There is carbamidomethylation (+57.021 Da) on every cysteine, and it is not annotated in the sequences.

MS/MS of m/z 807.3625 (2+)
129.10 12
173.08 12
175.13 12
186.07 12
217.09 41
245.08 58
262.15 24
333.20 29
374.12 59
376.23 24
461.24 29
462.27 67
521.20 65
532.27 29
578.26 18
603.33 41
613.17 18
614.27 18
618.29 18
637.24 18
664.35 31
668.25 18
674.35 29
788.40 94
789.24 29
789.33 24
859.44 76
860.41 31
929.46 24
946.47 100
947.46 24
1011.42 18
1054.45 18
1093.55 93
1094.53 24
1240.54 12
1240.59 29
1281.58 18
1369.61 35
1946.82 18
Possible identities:
#1 DEEFFSANAAAQASR (confidence 0.99)
Mods: none
Elemental formula: C68H100N20O26
Error: -0.8 ppm
Share of listed intensity explained: 52%
Cleavages seen: 10 of 14
Interpreted peaks:
217.09 a2
262.15 y2
374.12 b3
461.24 y4
532.27 y5
603.33 y6
668.25 b5
674.35 y7
788.40 y8
859.44 y9
929.46 y10-NH3
946.47 y10
1011.42 b9
1093.55 y11
1240.59 y12

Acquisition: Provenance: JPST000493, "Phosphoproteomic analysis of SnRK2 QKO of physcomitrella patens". The sample: organism: Physcomitrella patens. Proteolysis: trypsin. Tandem mass spectra were obtained on TripleTOF 5600.